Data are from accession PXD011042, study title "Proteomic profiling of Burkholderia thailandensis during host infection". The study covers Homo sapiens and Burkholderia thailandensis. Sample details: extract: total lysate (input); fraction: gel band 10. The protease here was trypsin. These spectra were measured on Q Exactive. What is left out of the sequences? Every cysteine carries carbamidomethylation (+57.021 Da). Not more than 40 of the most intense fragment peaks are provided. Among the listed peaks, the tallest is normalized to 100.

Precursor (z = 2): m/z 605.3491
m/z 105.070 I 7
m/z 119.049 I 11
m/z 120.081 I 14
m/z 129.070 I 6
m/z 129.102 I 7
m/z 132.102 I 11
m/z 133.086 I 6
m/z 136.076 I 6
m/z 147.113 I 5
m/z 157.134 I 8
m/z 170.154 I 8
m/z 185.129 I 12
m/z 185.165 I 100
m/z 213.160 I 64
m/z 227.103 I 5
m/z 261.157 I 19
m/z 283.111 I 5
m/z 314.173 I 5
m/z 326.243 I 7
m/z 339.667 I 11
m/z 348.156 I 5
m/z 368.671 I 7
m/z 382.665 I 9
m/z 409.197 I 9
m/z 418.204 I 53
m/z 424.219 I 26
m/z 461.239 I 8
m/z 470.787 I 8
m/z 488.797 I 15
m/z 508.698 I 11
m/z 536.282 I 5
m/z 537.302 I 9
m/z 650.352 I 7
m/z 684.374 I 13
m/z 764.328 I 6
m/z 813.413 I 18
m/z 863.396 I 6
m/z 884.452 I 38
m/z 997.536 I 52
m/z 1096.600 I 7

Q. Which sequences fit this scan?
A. IVLAEFLYGGK
Confidence: 99%

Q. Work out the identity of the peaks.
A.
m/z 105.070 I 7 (?)
m/z 119.049 I 11 (?)
m/z 120.081 I 14 (Imm-F)
m/z 129.070 I 6 (?)
m/z 129.102 I 7 (y1-H2O)
m/z 132.102 I 11 (?)
m/z 133.086 I 6 (?)
m/z 136.076 I 6 (Imm-Y)
m/z 147.113 I 5 (y1)
m/z 157.134 I 8 (LA-CO internal)
m/z 170.154 I 8 (?)
m/z 185.129 I 12 (LA internal)
m/z 185.165 I 100 (a2)
m/z 213.160 I 64 (b2)
m/z 227.103 I 5 (?)
m/z 261.157 I 19 (y3)
m/z 283.111 I 5 (?)
m/z 314.173 I 5 (LAE internal)
m/z 326.243 I 7 (b3)
m/z 339.667 I 11 (?)
m/z 348.156 I 5 (AEF internal)
m/z 368.671 I 7 (?)
m/z 382.665 I 9 (?)
m/z 409.197 I 9 (?)
m/z 418.204 I 53 (?)
m/z 424.219 I 26 (y4)
m/z 461.239 I 8 (LAEF internal)
m/z 470.787 I 8 (?)
m/z 488.797 I 15 (?)
m/z 508.698 I 11 (?)
m/z 536.282 I 5 (?)
m/z 537.302 I 9 (y5)
m/z 650.352 I 7 (?)
m/z 684.374 I 13 (y6)
m/z 764.328 I 6 (?)
m/z 813.413 I 18 (y7)
m/z 863.396 I 6 (?)
m/z 884.452 I 38 (y8)
m/z 997.536 I 52 (y9)
m/z 1096.600 I 7 (y10)